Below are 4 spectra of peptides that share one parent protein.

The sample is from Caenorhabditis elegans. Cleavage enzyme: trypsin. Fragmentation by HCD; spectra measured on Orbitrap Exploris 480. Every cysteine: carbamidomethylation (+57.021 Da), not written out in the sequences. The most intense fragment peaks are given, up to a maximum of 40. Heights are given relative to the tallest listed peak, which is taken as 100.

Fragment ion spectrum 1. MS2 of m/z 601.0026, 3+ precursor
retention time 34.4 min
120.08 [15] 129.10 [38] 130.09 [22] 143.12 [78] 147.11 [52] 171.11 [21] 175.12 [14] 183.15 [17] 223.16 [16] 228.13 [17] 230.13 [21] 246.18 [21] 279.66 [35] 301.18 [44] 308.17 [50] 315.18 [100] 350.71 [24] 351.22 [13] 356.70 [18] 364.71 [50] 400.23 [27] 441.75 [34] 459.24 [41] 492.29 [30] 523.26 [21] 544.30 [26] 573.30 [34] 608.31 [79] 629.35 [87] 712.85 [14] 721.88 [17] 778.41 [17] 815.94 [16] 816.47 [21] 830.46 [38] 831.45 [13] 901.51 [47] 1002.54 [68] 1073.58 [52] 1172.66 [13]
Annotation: {"147.11": "y(1)+", "246.18": "y(2)+", "830.46": "y(7)+", "901.51": "y(8)+", "1002.54": "y(9)+", "1073.58": "y(10)+", "1172.66": "y(11)+", "815.94": "y(15)++", "544.30": "y(15)+++", "171.11": "b(2)+", "308.17": "b(3)+", "492.29": "b(5)+", "629.35": "b(6)+", "315.18": "b(6)++", "364.71": "b(7)++", "400.23": "b(8)++", "608.31": "b(12)++", "721.88": "b(14)++", "778.41": "b(15)++", "129.10": "y(1)-H2O+", "130.09": "y(1)-NH3+", "441.75": "b(9)-H2O++", "143.12": "a(2)+", "228.13": "int IN", "459.24": "int HIAH"}
Peptide candidates:
  AVHIAHVATADEINLVK (0.99)

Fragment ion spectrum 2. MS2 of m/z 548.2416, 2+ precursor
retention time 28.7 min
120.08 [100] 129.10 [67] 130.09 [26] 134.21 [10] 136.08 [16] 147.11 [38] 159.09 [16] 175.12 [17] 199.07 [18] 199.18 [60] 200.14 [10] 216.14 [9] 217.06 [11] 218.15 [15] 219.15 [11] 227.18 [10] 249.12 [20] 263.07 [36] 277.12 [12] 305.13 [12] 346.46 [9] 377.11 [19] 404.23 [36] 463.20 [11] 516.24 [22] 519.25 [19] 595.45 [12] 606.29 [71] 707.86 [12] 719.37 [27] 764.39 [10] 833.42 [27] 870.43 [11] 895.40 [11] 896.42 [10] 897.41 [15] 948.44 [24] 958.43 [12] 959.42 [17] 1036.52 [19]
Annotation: {"147.11": "y(1)+", "218.15": "y(2)+", "404.23": "y(3)+", "519.25": "y(4)+", "606.29": "y(5)+", "719.37": "y(6)+", "833.42": "y(7)+", "948.44": "y(8)+", "263.07": "b(2)+", "377.11": "b(3)+", "129.10": "y(1)-H2O+", "130.09": "y(1)-NH3+", "200.14": "y(2)-H2O+", "199.07": "b(2)-CH4SO+", "516.24": "precursor-CH4SO++", "159.09": "W immonium"}
Peptide candidates:
  M(ox)DNISDWAK (0.99)

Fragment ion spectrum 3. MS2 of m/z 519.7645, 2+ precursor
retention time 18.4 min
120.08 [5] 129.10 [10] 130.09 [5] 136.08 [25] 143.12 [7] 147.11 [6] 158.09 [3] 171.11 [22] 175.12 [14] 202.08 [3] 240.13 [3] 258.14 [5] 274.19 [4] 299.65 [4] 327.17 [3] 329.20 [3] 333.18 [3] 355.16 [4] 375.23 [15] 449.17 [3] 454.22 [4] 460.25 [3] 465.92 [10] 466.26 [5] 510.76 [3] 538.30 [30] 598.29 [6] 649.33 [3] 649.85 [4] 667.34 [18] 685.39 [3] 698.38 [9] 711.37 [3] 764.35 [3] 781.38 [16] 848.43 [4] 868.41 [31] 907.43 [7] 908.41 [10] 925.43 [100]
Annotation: {"175.12": "y(1)+", "274.19": "y(2)+", "375.23": "y(3)+", "538.30": "y(4)+", "667.34": "y(5)+", "781.38": "y(6)+", "868.41": "y(7)+", "925.43": "y(8)+", "171.11": "b(2)+", "258.14": "b(3)+", "158.09": "y(1)-NH3+", "649.33": "y(5)-H2O+", "764.35": "y(6)-NH3+", "907.43": "y(8)-H2O+", "908.41": "y(8)-NH3+", "454.22": "y(8)-H2O++", "240.13": "b(3)-H2O+", "355.16": "b(4)-NH3+", "143.12": "a(2)+", "510.76": "precursor-H2O++", "202.08": "int SN", "136.08": "Y immonium"}
Peptide candidates:
  IGSNEYTVR (0.99)

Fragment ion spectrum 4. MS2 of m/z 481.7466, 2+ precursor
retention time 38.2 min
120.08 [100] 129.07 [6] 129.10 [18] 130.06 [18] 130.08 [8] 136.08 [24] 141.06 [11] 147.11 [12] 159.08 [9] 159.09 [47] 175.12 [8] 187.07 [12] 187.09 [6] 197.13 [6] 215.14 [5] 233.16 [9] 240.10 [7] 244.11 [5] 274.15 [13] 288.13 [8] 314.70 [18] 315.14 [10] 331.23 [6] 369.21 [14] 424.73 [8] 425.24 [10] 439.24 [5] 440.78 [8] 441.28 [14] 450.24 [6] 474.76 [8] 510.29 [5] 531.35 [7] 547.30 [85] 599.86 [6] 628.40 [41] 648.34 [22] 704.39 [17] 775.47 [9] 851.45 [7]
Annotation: {"175.12": "y(1)+", "450.24": "y(4)+", "547.30": "y(5)+", "274.15": "y(5)++", "648.34": "y(6)+", "129.07": "b(2)+", "315.14": "b(3)+", "244.11": "int GW", "288.13": "int WT", "120.08": "F immonium", "159.09": "W immonium"}
Peptide candidates:
  AGWTPFAGR (0.99)

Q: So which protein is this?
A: Multifunctional protein pyr-1 (pyr-1, Q18990).